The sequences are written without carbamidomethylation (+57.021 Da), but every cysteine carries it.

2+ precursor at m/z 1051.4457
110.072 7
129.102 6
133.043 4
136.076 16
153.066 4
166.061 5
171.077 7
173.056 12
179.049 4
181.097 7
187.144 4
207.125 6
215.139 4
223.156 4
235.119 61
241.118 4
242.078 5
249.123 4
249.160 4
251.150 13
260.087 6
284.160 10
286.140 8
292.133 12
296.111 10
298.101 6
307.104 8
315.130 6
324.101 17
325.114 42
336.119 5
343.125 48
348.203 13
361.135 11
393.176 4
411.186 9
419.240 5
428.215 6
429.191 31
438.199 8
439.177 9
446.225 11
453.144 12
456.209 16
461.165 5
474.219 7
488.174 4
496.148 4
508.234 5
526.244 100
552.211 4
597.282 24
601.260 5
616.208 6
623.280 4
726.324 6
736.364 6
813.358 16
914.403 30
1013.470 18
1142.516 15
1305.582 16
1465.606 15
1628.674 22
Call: GDSTIYCYEVTSEAPHLC
Confidence: 99%
Modifications: only the fixed ones | Calculated mass: 2100.8769 Da | Precursor neutral mass: 2100.877 Da | Residues whose order the peaks leave open: G1-D2
Identified fragments: y4 (526.244); internal-PH (235.119); b4-H2O (343.125); y3 (429.191); y8 (914.403); y5 (597.282); y13 (1628.674); y9 (1013.470); internal-YC (324.101); y11 (1305.582); b5-H2O (456.209); immonium Y (136.076); y7 (813.358); y12 (1465.606); y10 (1142.516); internal-PHL (348.203); internal-HL (251.150); y2 (292.133); internal-CYE (453.144); b2 (173.056); a5 (446.225); b4 (361.135); internal-YC-CO (296.111); y3-H2O (411.186); immonium H (110.072); b5 (474.219); internal-PH-CO (207.125); internal-YCYE (616.208); y6 (726.324); b3 (260.087); b3-H2O (242.078); internal-APHL (419.240); y4-H2O (508.234); internal-TI-CO (187.144); immonium C(cam) (133.043); y1 (179.049); internal-TI (215.139); internal-HL-CO (223.156); internal-CYEV (552.211)

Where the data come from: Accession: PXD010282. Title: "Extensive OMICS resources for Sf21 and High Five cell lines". The study covers Spodoptera frugiperda and Trichoplusia ni. Sample details: strain: Sf21; material: cells; extract: tryptic peptides, high pH reversed-phase prefractionated; method: MaxQuant Andromeda peak list, HCD FTMS. Digestion was done with trypsin. Fragment peaks have been charge-reduced to 1+ wherever their charge could be determined.